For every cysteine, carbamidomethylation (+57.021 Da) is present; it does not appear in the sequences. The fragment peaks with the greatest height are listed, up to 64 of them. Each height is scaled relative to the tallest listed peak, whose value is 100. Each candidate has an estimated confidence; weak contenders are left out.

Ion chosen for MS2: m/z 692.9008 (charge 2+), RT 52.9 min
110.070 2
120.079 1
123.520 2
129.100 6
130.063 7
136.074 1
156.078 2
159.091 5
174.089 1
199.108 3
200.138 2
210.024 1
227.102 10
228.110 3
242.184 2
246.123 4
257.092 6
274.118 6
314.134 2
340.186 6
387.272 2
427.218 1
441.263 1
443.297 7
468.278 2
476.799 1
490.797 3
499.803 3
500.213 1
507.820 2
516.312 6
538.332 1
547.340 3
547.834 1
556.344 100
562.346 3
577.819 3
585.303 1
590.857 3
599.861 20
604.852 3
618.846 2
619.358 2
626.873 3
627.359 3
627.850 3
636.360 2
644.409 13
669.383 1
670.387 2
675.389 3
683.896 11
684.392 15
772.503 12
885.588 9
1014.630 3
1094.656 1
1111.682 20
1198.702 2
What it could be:
- WSPELKKERVL: 99%
Modified residues: none; Molecular formula: C64H105N17O17; Monoisotopic mass: 1383.7874 Da; Mass error: -0.3 ppm; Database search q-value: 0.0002; Protein: ERC protein 2 (ERC2, O15083); Protein positions: 186-196; Organism: Homo sapiens; Order not fixed by the main ion series: none
Peaks accounted for: 556.344 (y9++) | 1111.682 (y9) | 599.861 (y10++) | 684.392 (precursor-NH3++) | 644.409 (y5) | 772.503 (y6) | 683.896 (precursor-H2O++) | 227.102 (internal-PE) | 885.588 (y7) | 443.297 (y7++) | 274.118 (b2) | 340.186 (internal-PEL) | 516.312 (y4) | 159.091 (immonium W) | 246.123 (a2) | 577.819 (b9++) | 1014.630 (y8) | 627.359 (b10++) | 547.340 (y9-H2O++) | 199.108 (internal-PE-CO) | 590.857 (y10-H2O++) | 387.272 (y3) | 507.820 (y8++) | 314.134 (internal-SPE) | 242.184 (internal-LK) | 468.278 (internal-PELK) | 547.834 (y9-NH3++) | 1094.656 (y9-NH3) | 427.218 (internal-SPEL) | 500.213 (b4)

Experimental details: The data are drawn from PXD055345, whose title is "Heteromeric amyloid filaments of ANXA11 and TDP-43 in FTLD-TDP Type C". The analysed material came from Homo sapiens. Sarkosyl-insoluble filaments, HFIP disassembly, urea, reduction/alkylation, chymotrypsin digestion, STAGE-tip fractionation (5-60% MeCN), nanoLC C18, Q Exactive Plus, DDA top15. Experimental condition: material: prefrontal cortex, sarkosyl-insoluble filament extract; clinical group: FTLD-TDP type C; extract: sarkosyl-insoluble, chymotrypsin digest; fraction: 4. Cleavage enzyme: chymotrypsin. These are HCD spectra acquired on Q Exactive Plus.